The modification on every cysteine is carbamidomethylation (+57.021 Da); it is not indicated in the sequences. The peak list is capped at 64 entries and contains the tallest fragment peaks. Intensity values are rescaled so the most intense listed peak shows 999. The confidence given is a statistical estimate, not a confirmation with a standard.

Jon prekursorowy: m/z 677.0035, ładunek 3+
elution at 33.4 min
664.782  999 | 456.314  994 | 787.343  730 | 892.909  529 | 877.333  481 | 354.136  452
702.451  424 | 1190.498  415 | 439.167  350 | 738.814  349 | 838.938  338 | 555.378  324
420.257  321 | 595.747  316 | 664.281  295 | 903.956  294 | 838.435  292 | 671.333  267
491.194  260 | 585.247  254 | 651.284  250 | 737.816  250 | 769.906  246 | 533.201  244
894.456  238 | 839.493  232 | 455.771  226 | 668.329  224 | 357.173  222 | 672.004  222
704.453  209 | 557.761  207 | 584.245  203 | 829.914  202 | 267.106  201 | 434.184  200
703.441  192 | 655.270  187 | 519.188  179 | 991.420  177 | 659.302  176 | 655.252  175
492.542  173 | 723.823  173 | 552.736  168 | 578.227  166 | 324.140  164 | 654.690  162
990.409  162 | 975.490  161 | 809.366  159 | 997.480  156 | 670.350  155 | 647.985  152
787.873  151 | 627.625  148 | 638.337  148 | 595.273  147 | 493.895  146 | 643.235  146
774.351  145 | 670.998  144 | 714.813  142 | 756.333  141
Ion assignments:
  456.314 y4+
  555.378 y5+
  702.451 y6+
  839.493 y7+
  420.257 y7++
  455.771 y8++
  769.906 y14++
  838.435 y15++
  354.136 b3+
  491.194 b4+
  578.227 b5+
  877.333 b8+
  439.167 b8++
  990.409 b9+
  1190.498 b11+
  595.747 b11++
  664.281 b12++
  737.816 b13++
  787.343 b14++
  829.914 y15-NH3++
  894.456 y16-NH3++
  655.270 b12-H2O++
  670.998 prec-H2O+++
  671.333 prec-NH3+++
  267.106 internal-HE
  838.938 y15++ iso1
  991.420 b9+ iso1
Proposed peptide: SHEHSPSDLEAHFVPLVK
Chance of being right: 0.99
Elemental formula: C91H137N25O28 | Calculated mass: 2028.0065 Da | Precursor mass error: -8.8 ppm | Explained intensity: 52% | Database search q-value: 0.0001 | Order not fixed by the main ion series: S1-E3, P6-D8, P15-K18

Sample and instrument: Sample conditions: organism: Macaca fascicularis; material: sperm. The proteins underwent trypsin digestion. Acquisition instrument: timsTOF Pro.